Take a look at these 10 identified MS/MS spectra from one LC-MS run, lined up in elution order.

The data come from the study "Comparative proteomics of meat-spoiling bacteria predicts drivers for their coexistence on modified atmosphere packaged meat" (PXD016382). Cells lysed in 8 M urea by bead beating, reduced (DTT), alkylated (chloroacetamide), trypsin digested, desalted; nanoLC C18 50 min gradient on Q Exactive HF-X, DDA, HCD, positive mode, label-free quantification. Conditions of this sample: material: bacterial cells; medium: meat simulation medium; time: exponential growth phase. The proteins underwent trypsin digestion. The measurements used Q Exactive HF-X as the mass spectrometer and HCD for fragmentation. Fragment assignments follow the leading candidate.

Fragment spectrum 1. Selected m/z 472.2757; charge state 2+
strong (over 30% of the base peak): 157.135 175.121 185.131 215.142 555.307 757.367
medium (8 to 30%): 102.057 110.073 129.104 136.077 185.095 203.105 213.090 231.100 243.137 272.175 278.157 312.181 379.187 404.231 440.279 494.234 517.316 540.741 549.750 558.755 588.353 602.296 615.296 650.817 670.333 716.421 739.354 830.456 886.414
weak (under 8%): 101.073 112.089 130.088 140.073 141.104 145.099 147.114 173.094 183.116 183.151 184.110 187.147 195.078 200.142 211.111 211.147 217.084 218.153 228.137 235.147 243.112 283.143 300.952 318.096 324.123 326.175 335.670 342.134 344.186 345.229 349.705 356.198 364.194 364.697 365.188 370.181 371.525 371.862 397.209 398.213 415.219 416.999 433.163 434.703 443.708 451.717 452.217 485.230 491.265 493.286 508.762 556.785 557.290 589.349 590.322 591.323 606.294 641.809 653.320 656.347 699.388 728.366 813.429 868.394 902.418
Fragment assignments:
y1	175.12
y3	404.23
y4	517.32
y5	588.35
y6	716.42
y7	830.46
b2	228.14
b3	356.20
y6-NH3	699.39
y6-H2O++	349.71
y7-NH3	813.43
b2-NH3	211.11
a2	200.14
immonium Q	101.07
immonium R-NH3	112.09
Call: INQALTQR, probability 90%
Calculated mass: 942.5247 Da
Order not fixed by the main ion series: T6-Q7

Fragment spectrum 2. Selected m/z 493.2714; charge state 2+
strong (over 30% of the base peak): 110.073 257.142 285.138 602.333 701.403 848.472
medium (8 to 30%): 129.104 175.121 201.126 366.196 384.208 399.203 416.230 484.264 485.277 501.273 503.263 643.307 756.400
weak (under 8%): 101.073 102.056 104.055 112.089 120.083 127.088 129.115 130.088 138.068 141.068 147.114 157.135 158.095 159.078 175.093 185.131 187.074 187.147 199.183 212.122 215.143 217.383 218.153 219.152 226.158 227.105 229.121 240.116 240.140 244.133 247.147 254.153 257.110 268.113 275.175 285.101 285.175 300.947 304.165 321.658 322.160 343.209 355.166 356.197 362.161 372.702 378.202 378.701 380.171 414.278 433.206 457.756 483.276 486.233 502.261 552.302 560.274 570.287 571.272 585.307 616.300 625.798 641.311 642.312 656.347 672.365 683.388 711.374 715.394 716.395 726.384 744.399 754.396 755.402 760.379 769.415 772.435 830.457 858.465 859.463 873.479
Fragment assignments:
y1	175.12
y4	416.23
y5	503.26
y6	602.33
y7	701.40
y8	848.47
b2	285.14
b3	384.21
b4	483.28
y1-NH3	158.10
y4-NH3	399.20
y5-NH3	486.23
y6-NH3	585.31
y7-H2O	683.39
y8-H2O	830.46
b3-H2O	366.20
b5-H2O	552.30
a2	257.14
p-H2O++	484.26
int. FV-CO	219.15
int. FV	247.15
immonium H	110.07
immonium R-NH3	112.09
immonium F	120.08
immonium R	129.12
Call: HFVVSPGSR, probability 99%
Calculated mass: 984.5141 Da
Order not fixed by the main ion series: P6-S8

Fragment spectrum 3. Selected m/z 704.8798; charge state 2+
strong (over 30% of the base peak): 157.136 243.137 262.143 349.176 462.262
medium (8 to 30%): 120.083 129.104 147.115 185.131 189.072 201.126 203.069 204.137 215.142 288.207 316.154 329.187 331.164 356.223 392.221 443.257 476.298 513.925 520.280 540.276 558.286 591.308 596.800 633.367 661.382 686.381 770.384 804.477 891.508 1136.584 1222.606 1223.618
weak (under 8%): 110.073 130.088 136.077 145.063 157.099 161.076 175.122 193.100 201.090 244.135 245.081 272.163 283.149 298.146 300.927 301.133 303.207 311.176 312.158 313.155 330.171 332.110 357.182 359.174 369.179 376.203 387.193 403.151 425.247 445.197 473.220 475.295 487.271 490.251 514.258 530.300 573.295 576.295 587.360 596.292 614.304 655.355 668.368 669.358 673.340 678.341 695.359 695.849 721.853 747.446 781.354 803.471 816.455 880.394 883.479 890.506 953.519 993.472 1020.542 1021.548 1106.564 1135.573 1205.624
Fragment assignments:
y1	147.12
y2	204.14
y3	303.21
y8	816.46
y9	953.52
y13++	655.36
b2	157.10
b4	357.18
b9	880.39
b10	993.47
b11	1106.56
b12	1205.62
y1-NH3	130.09
a2	129.10
a4	329.19
immonium H	110.07
Call: VGAEVHDGDILVGK, probability 90%
Calculated mass: 1407.7358 Da
Order not fixed by the main ion series: A3-E4, D7-D9
Further peaks fit a co-eluting peptide: ALSDESGIIQSSAK (2+, m/z 703.37): b2 185.13, b3 272.16, b4 387.19, y4 392.22, y5 520.28, y6 633.37, y8 803.47, y9 890.51

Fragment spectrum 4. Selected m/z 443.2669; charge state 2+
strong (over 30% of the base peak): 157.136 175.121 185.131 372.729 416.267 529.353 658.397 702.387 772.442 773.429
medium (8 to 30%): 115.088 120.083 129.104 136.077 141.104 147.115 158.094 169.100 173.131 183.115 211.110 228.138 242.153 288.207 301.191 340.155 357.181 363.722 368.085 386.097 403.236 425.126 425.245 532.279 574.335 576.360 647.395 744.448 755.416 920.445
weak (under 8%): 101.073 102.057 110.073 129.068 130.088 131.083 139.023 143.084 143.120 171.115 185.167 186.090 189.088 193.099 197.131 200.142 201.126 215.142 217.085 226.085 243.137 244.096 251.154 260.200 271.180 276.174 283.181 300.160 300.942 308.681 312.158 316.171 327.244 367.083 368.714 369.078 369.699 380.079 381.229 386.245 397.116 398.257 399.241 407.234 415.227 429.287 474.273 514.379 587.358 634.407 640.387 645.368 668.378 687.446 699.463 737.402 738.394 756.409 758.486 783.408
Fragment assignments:
y1	175.12
y2	288.21
y3	416.27
y4	529.35
y5	658.40
y6	772.44
b2	228.14
b3	357.18
y1-NH3	158.09
y2-NH3	271.18
y3-H2O	398.26
y3-NH3	399.24
y5-H2O	640.39
y6-NH3	755.42
b2-NH3	211.11
b3-NH3	340.16
a2	200.14
immonium Q	101.07
immonium E	102.06
Call: LNELQIR, probability 99%
Calculated mass: 884.5080 Da
Order not fixed by the main ion series: none

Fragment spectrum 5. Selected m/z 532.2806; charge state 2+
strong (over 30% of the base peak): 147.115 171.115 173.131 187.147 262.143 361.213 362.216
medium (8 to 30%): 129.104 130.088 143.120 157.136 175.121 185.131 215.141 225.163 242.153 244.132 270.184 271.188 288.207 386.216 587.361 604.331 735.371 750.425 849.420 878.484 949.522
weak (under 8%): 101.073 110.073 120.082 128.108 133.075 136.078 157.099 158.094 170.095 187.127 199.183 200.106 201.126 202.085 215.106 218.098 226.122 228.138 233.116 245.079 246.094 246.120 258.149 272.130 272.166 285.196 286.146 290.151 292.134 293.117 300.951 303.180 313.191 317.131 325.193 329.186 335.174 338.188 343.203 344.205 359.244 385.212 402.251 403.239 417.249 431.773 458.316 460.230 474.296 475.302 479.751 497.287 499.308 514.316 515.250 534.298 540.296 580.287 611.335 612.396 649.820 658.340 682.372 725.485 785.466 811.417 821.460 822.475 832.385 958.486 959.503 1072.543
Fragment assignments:
y1	175.12
y3	303.18
y4	402.25
y6	604.33
y7	735.37
y8	849.42
b2	215.14
b3	329.19
b4	460.23
y1-NH3	158.09
y8-NH3	832.39
a2	187.15
Call: TLNMAMVGAR, probability 99%
Calculated mass: 1062.5314 Da
Order not fixed by the main ion series: T1-L2, A5-M6, G8-A9

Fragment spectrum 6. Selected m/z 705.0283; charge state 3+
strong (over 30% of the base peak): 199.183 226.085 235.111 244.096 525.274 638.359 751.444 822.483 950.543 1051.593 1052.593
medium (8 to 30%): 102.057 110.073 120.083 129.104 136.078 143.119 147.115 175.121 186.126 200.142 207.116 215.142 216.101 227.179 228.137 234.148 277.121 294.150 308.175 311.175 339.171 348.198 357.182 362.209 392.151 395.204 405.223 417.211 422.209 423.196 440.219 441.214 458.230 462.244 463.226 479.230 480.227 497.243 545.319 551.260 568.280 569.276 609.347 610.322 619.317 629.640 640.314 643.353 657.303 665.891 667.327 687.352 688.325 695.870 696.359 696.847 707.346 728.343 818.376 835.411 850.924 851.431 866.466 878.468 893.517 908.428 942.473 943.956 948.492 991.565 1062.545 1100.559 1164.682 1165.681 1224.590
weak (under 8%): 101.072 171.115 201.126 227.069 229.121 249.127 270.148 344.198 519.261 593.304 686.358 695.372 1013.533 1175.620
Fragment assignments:
y1	175.12
y5	657.30
y6	728.34
y8	942.47
y15++	850.92
y16++	908.43
y17++	943.96
y17+++	629.64
b2	227.18
y8-NH3++	463.23
a2	199.18
immonium E	102.06
immonium H	110.07
Call: ILADASDKDLETIAHDTER, probability 90%
Calculated mass: 2112.0335 Da
Order not fixed by the main ion series: A5-E11, T12-I13, H15-E18
Further peaks fit a co-eluting peptide: ENLTGAAIIYQSK (2+, m/z 704.39): y1 147.12, y2 234.15, b2 244.10, b3 357.18, y3 362.21, b4 458.23, y4 525.27, y5 638.36, y6 751.44, y7 822.48, y8 893.52, y9 950.54, y10 1051.59, y11 1164.68

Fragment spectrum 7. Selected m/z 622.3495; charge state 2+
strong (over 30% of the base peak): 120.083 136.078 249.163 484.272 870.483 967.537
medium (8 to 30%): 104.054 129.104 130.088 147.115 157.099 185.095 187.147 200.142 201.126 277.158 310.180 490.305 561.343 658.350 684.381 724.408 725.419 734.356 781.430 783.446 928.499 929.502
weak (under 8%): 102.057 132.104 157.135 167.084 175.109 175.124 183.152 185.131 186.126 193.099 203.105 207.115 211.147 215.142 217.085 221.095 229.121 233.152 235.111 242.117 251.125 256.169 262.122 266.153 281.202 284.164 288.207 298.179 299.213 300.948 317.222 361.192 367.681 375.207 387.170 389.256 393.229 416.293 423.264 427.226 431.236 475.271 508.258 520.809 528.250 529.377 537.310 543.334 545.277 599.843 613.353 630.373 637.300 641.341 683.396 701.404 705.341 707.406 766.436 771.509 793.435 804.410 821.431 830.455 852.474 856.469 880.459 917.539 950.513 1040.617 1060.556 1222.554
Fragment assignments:
y1	147.12
y2	310.18
y3	423.26
y4	537.31
y5	684.38
y6	783.45
y7	870.48
y8	967.54
y8++	484.27
b2	277.16
b7	821.43
y1-H2O	129.10
y1-NH3	130.09
y7-H2O	852.47
y8-NH3	950.51
y8-H2O++	475.27
b7-NH3	804.41
a2	249.16
a7	793.44
int. PS-CO	157.10
int. PS-H2O	167.08
int. PS	185.10
int. FN	262.12
int. PSV-H2O	266.15
int. PSV	284.16
int. VFN	361.19
int. FNL	375.21
int. PSVF	431.24
int. PSVFN	545.28
immonium F	120.08
immonium Y	136.08
Call: LYPSVFNLYK, probability 99%
Calculated mass: 1242.6649 Da
Order not fixed by the main ion series: L1-Y2

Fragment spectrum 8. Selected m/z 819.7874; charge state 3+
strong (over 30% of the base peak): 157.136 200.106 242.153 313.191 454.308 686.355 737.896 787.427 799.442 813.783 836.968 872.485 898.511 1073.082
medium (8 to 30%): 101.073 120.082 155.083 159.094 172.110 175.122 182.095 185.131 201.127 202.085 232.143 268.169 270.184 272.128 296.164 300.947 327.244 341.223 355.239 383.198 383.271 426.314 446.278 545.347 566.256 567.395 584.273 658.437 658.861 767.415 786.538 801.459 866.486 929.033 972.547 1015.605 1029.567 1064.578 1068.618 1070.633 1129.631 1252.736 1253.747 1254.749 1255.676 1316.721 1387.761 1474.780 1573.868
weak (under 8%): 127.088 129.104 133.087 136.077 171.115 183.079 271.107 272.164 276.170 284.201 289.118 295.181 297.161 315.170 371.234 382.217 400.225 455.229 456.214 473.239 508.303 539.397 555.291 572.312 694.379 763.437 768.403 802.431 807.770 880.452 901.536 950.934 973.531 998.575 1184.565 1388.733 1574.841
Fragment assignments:
y1	175.12
y2	276.17
y4	446.28
y5	545.35
y6	658.44
y7	786.54
y9	1015.61
y9++	508.30
y11	1316.72
y11++	658.86
y12	1387.76
y12++	694.38
y13	1474.78
y13++	737.90
y14	1573.87
y14++	787.43
y15++	836.97
y16++	872.49
y17++	929.03
y18++	972.55
y19++	1029.57
y20++	1073.08
y21++	1129.63
b2	200.11
b3	313.19
b4	400.23
y9-NH3	998.58
y20-NH3++	1064.58
b2-H2O	182.10
b2-NH3	183.08
b3-H2O	295.18
b3-NH3	296.16
b4-H2O	382.22
b4-NH3	383.20
b6-NH3	584.27
b8-H2O	767.42
b8-NH3	768.40
b9-H2O	866.49
a1	101.07
a2	172.11
p-H2O+++	813.78
int. AI-CO	157.14
int. AV	171.12
int. AI	185.13
int. IS	201.13
int. SN	202.09
int. AVV	270.18
int. SNS-H2O	271.11
int. AIS	272.16
int. LAV	284.20
int. SNS	289.12
int. ISN-H2O	297.16
int. ISN	315.17
int. SLAV	371.23
int. LAVV	383.27
immonium W	159.09
Call: QAISNSLAVVSAWDNDKLVGLTR, probability 99%
Calculated mass: 2456.3023 Da
Order not fixed by the main ion series: Q1-A2, W13-D14, N15-D16, G20-L21

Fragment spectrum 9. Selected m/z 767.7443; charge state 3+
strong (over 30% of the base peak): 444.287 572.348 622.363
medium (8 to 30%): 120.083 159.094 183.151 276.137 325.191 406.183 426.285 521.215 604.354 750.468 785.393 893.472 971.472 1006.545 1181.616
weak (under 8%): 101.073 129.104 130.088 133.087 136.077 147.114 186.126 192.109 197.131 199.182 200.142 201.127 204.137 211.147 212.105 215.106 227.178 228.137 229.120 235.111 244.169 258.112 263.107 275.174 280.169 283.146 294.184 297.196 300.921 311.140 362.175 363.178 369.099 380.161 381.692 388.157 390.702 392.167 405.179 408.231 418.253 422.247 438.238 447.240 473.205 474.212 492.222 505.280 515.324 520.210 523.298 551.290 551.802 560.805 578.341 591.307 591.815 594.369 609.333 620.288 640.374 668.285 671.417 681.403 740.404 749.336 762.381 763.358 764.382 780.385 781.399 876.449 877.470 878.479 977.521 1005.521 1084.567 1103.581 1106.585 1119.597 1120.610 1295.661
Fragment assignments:
y1	147.11
y2	294.18
y3	422.25
y4	551.29
y6	785.39
y7	971.47
y8	1084.57
y9	1181.62
y9++	591.31
y10	1295.66
b6	780.39
b6++	390.70
b7	893.47
b7++	447.24
b8	1006.55
b9	1120.61
b9++	560.81
b10++	609.33
y1-H2O	129.10
y1-NH3	130.09
b6-H2O	762.38
b6-NH3	763.36
b6-H2O++	381.69
b7-NH3	876.45
b7-H2O++	438.24
b9-NH3	1103.58
b9-H2O++	551.80
a1	101.07
int. INP	325.19
int. EQF	405.18
immonium F	120.08
immonium Y	136.08
immonium W	159.09
Call: QISHWQLINPLWYAEQFK, probability 99%
Calculated mass: 2300.1742 Da
Order not fixed by the main ion series: Q1-Q6, Y13-A14

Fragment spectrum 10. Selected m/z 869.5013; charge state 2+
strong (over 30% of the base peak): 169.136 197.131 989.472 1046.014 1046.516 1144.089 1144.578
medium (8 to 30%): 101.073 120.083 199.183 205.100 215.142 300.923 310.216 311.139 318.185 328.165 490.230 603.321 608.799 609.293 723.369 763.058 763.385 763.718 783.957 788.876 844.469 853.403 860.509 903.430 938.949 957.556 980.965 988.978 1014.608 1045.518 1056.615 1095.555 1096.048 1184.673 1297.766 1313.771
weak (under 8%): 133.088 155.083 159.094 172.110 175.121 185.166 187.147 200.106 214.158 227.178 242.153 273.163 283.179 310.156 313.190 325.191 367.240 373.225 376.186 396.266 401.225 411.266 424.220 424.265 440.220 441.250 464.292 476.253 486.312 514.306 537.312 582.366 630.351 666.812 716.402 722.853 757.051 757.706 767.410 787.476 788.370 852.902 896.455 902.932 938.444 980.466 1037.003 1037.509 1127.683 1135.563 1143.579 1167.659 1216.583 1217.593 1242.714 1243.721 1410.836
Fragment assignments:
y3	376.19
y4	490.23
y5	603.32
y6	716.40
y7	844.47
y8	957.56
y9	1056.62
y10	1184.67
y11	1297.77
y12	1410.84
b2	200.11
b3	328.17
b4	441.25
y10-NH3	1167.66
b3-H2O	310.16
b3-NH3	311.14
b4-NH3	424.22
b5-NH3	537.31
a1	101.07
a2	172.11
p-H2O++	860.51
Call: QAQILQVIQLLNNDK, probability 90%
Calculated mass: 1736.9785 Da
Order not fixed by the main ion series: Q1-A2, N13-K15
Further peaks fit a co-eluting peptide: LGPGVADLGGLVVIATER (2+, m/z 869.01): y1 175.12, b4 325.19, y4 476.25, y7 787.48, y10 1014.61, y11 1127.68, y12 1242.71